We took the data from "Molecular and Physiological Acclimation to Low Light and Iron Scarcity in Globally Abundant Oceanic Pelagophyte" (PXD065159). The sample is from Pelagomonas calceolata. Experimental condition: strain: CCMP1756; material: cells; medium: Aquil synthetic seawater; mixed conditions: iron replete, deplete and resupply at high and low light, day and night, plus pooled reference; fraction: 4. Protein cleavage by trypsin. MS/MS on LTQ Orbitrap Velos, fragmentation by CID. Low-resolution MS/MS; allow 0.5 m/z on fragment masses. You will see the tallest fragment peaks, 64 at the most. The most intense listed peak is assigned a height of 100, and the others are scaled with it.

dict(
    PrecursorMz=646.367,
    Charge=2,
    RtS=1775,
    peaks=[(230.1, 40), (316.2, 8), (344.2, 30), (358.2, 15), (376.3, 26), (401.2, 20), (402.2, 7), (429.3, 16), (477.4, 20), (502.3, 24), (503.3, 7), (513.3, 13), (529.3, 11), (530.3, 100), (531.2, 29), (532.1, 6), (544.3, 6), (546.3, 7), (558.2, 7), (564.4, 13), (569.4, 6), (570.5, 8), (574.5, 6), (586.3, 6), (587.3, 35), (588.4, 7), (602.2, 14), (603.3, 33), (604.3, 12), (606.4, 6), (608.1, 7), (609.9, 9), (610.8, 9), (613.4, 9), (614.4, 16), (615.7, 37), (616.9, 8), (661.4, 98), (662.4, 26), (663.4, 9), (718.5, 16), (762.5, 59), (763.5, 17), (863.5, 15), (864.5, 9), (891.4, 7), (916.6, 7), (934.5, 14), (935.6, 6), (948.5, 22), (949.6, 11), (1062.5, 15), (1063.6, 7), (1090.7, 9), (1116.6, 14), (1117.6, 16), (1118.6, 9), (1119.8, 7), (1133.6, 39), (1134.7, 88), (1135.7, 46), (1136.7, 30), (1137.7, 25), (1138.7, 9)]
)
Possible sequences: {"[TMT6plex]-NGETPSTK[TMT6plex]": "99%"}
Monoisotopic mass: 1290.7185 Da
Backbone bonds with an ion: 7 of 7
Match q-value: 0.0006
From protein: Uncharacterized protein (PECAL_2P09180, A0A8J2SJ65)
Protein positions: 446-453
Precursor neutral mass: 1290.719 Da
Ions assigned:
- a1, 316.2
- b1, 344.2
- y1-H2O, 358.2
- y1, 376.3
- b2, 401.2
- b2 isotope, 402.2
- y2, 477.4
- a3, 502.3
- b3-NH3, 513.3
- b3, 530.3
- b3 isotope, 531.2
- y3-H2O, 546.3
- y3, 564.4
- b4-H2O, 613.4
- b4-NH3, 614.4
- y4, 661.4
- y4 isotope, 662.4
- y5, 762.5
- y5 isotope, 763.5
- y6, 891.4
- b7, 916.6
- y7, 948.5
- y7 isotope, 949.6